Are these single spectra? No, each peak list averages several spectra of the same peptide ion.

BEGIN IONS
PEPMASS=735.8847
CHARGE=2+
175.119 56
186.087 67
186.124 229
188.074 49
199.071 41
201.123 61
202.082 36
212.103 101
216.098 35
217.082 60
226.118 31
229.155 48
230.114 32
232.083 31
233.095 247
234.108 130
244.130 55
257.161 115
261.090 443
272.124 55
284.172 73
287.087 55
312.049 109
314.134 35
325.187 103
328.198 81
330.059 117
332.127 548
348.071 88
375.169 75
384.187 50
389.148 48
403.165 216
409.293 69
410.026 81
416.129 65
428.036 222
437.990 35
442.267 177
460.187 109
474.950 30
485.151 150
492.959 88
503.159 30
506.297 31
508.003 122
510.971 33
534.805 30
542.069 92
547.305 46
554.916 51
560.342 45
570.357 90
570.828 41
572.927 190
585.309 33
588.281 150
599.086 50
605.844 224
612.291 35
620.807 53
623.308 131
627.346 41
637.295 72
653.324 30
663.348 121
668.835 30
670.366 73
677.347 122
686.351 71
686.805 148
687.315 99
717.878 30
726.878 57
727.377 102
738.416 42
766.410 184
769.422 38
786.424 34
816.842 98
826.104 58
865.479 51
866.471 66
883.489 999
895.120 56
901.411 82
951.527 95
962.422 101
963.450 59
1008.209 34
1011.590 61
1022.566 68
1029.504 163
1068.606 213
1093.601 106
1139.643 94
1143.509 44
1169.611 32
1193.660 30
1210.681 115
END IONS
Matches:
  MEAAGKPTDKPNLV | 99%
PTMs: none; Molecular formula: C63H107N17O21S; Calculated mass: 1469.7548 Da; Bonds covered: 10 of 13; Residues the ladder does not order: P7-D9, P11-N12
Identified fragments: 883.49 [y8], 332.13 [b3], 261.09 [b2], 233.10 [a2], 186.12 [int GK], 605.84 [y12++], 403.17 [b4], 1068.61 [y10], 442.27 [y4], 1029.50 [b10], 588.28 [b6], 677.35 [b13++], 257.16 [int AGK], 1210.68 [y12], 460.19 [b5], 325.19 [int PNL], 727.38 [p-NH3++], 212.10 [int PN], 1139.64 [y11], 570.36 [y5], 901.41 [b9], 328.20 [int AAGK], 375.17 [a4], 670.37 [y13++], 866.47 [y8-NH3], 1011.59 [y9], 217.08 [int TD], 726.88 [p-H2O++], 244.13 [int DK], 272.12 [int EAA], 620.81 [b12++], 865.48 [y8-H2O], 199.07 [int TD-H2O], 314.13 [int PTD], 612.29 [b12-NH3++], 506.30 [y9++], 653.32 [int PTDKPN], 1193.66 [y12-NH3], 668.84 [b13-NH3++], 534.81 [y10++]

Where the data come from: Organism(s): Escherichia coli. Fragmentation mode: HCD.